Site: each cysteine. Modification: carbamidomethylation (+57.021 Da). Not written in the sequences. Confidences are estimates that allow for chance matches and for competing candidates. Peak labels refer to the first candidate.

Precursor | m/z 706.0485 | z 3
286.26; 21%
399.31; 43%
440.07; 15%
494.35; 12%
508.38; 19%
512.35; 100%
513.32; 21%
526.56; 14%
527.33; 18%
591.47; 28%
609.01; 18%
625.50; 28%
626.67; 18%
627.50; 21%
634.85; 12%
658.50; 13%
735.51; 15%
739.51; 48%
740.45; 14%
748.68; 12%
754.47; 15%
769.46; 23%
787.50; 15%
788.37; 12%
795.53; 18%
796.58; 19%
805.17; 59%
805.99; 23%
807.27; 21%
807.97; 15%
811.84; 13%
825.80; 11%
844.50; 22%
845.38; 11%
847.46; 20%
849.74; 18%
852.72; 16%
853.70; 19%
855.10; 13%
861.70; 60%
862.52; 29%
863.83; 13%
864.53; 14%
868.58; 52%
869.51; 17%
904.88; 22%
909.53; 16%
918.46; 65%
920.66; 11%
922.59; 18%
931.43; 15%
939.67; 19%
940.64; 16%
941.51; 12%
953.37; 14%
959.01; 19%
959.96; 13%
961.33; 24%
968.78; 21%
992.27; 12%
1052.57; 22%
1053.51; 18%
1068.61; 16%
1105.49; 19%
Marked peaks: 508.38 y4, 591.47 b10(2+), 735.51 y6, 739.51 b13-18(2+), 748.68 b13(2+), 795.53 b6, 805.17 b14(2+), 847.46 y7-17, 861.70 b15(2+), 864.53 y7, 918.46 b16(2+), 953.37 b8, 968.78 b17(2+), 1052.57 b9, 1053.51 b9 13C
Match: WFHPNITGVEAENLLLTR(+6)
Assignment confidence: 0.99
PTMs: a heavy SILAC label on R18; Theoretical neutral mass: 2115.1209 Da; Mass error: +1.3 ppm; Intensity explained: 31%; Backbone bonds with an ion: 11 of 17; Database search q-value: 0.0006; Source protein: Tyrosine-protein phosphatase non-receptor type 11 (PTPN11, Q06124); Location: 6-23; Organism: Homo sapiens

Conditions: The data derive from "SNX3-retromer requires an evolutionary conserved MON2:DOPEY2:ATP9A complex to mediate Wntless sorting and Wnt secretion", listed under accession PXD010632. Source organism: Homo sapiens. Conditions of this sample: strain: RPE-1; material: cell lysate; extract: GFP nanotrap immunoprecipitation; silac channels: GFP (light), GFP-SNX3 (medium), GFP-SNX12 (heavy). Digestion enzyme: trypsin. Fragment spectra were generated by CID and measured on LTQ Orbitrap Velos. Fragment tolerance: 0.5 m/z.